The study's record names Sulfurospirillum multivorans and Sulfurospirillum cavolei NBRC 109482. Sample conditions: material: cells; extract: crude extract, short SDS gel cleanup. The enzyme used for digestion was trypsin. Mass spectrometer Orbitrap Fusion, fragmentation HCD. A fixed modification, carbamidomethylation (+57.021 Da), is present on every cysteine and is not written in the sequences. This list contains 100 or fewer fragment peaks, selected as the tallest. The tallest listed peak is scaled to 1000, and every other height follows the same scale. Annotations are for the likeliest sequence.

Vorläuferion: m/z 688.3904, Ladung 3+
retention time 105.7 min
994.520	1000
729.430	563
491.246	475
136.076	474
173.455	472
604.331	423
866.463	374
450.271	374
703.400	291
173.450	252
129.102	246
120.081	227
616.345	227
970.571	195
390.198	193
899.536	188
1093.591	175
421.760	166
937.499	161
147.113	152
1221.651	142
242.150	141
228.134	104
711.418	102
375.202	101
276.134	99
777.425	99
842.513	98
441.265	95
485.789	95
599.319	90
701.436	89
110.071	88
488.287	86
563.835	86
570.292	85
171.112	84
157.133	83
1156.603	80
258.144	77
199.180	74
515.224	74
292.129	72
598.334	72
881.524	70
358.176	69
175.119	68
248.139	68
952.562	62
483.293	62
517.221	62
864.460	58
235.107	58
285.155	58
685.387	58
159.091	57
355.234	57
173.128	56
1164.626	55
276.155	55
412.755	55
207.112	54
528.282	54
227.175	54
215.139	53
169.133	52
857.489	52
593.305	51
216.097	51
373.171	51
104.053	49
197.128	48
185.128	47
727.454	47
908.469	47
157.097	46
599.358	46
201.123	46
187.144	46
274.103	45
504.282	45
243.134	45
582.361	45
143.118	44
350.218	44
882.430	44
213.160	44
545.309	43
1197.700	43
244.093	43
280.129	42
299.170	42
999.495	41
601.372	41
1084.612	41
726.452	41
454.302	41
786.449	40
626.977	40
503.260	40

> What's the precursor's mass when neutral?
2062.149 Da, which is the difference m/z − 1.00728 multiplied by 3.

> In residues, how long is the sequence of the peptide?
20 amino acid residues.

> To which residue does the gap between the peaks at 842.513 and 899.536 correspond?
gap=57.023; residue=glycine (G); residue mass=57.021

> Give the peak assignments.
y1 +K 147.113
y2 +E 276.155
y3 +N 390.198
y4 +T 491.246
y5 +L 604.331
y6 +V 703.400
y7 +Y 866.463
y8 +A 937.499
y9 +G 994.520
y10 +V 1093.591
y11 +A 1164.626
y12 +G 1221.651
b2 +QF 276.134
b3 +V 375.202
b4 +I 488.287
b5 +G 545.309
b6 +A 616.345
b7 +L 729.430
b8 +I 842.513
b9 +G 899.536
b10 +A 970.571
b13 +VGA 1197.700
y1-H2O 129.102
y2-H2O 258.144
y3-NH3 373.171
y6-H2O 685.387
b3-NH3 358.176
b5-NH3 528.282
b6-H2O 598.334
b6-NH3 599.319
b7-H2O 711.418
b9-H2O 881.524
b10-H2O 952.562
a2 248.139
a7 701.436
internal-IG-CO 143.118
internal-VG 157.097
internal-AL-CO 157.133
internal-IG 171.112
internal-AL 185.128
internal-LT-CO 187.144
internal-LT-H2O 197.128
internal-LI-CO 199.180
internal-AY-CO 207.112
internal-VI 213.160
internal-LT 215.139
internal-TN 216.097
internal-LI 227.175
internal-GAV 228.134
internal-AY 235.107
internal-IGA 242.150
internal-NE 244.093
internal-GAVG 285.155
internal-GAY 292.129
internal-AVGA 299.170
internal-IGAL 355.234
imm F 120.081
imm Y 136.076

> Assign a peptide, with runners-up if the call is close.
QFVIGALIGAVGAYVLTNEK
Conf.: confident, 99%